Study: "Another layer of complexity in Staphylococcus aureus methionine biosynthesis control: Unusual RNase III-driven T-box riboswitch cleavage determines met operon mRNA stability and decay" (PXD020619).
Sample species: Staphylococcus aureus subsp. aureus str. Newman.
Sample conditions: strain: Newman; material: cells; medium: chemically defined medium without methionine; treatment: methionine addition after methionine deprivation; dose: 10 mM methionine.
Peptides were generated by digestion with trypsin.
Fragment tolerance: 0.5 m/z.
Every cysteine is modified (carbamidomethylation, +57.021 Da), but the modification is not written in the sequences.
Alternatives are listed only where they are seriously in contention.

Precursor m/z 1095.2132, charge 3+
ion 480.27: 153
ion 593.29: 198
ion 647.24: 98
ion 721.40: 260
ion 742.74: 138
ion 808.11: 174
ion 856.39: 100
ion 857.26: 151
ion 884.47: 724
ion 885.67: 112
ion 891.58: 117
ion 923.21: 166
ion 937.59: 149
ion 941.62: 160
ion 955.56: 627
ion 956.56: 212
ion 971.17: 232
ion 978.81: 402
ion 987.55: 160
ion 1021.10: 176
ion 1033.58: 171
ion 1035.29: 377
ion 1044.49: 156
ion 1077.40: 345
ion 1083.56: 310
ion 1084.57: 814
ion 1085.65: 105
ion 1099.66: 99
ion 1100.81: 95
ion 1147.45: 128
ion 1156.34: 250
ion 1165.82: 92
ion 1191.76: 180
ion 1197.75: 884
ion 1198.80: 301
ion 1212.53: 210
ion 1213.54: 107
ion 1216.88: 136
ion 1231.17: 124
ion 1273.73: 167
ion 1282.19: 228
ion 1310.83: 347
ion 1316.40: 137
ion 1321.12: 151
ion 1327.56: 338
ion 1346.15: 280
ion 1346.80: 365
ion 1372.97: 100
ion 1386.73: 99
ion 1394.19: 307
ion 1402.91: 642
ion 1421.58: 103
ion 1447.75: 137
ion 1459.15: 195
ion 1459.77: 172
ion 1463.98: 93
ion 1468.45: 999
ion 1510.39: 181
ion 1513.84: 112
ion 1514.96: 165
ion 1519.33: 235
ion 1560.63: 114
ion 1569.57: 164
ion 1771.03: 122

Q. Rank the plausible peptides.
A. ATNALKESNGLIDSVTDDEILEAYQLMTTK
How sure: 99%
Not ruled out: none in contention

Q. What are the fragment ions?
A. 480.27 (y4); 593.29 (y5); 721.40 (y6); 808.11 (b16 2+); 884.47 (y7); 923.21 (b18 2+); 937.59 (y8-H2O); 955.56 (y8); 956.56 (y8 isotope); 978.81 (y17 2+ or b19-H2O 2+); 987.55 (b19 2+); 1035.29 (b20-H2O 2+); 1044.49 (b20 2+); 1084.57 (y9); 1085.65 (y9 isotope); 1099.66 (b11); 1191.76 (b23-H2O 2+); 1197.75 (y10); 1198.80 (y10 isotope); 1212.53 (b12); 1213.54 (b12 isotope); 1282.19 (b24 2+); 1310.83 (y11); 1327.56 (b13); 1346.15 (b25 2+); 1386.73 (a14); 1402.91 (b26 2+); 1463.98 (y26 2+); 1468.45 (b27 2+); 1513.84 (b15); 1569.57 (b29 2+); 1771.03 (y15)

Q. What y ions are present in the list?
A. y4, y5, y6, y7, y8, y9, y10, y11, y15 and y26.

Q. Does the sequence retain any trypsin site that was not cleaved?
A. No cut occurred after K6, so the count is 1.

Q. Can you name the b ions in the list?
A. b11, b12, b13, b15, b16, b18, b19, b20, b24, b25, b26, b27 and b29.

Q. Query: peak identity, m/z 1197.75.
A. The peak at m/z 1197.75 is the ion y10, which here means the last 10 residues (LEAYQLMTTK), charge 1+.